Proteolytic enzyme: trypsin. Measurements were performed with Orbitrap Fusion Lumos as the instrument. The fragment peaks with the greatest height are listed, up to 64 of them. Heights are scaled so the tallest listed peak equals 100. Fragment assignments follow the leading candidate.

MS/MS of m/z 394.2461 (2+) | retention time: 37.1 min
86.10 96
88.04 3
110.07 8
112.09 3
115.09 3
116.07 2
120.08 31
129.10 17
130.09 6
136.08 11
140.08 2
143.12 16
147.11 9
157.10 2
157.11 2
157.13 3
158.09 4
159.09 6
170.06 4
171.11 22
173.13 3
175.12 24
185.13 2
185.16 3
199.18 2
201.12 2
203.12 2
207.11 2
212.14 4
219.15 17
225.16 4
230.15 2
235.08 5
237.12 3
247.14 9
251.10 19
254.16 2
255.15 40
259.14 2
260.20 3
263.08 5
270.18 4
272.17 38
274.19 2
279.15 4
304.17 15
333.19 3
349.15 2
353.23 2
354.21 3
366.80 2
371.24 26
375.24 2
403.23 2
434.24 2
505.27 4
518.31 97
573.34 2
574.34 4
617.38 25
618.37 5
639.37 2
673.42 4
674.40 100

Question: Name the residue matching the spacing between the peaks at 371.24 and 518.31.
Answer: The residue mass of phenylalanine (F) is 147.07, which matches the gap of 147.07.

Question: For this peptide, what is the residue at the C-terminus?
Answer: That is arginine (R).

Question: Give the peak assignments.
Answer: y1 at 175.12 | y2 at 272.17 | y3 at 371.24 | y4 at 518.31 | y5 at 617.38 | y6 at 674.40 | b2 at 171.11 | b3 at 270.18 | y1-H2O at 157.11 | y1-NH3 at 158.09 | y2-H2O at 254.16 | y2-NH3 at 255.15 | y3-NH3 at 354.21 | a2 at 143.12 | int. GV-CO at 129.10 | int. GV at 157.10 | int. VF-CO at 219.15 | int. VF at 247.14 | int. GVF at 304.17 | int. GVFV at 403.23 | Imm-L/I at 86.10 | Imm-R-NH3 at 112.09 | Imm-F at 120.08

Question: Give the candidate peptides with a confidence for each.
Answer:
1) LGVFVPR (very high)

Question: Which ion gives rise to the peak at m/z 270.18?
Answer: m/z 270.18 is labelled b3, which refers to the first 3 residues (LGV), charge 1+.

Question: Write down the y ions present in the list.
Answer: y1, y2, y3, y4, y5 and y6.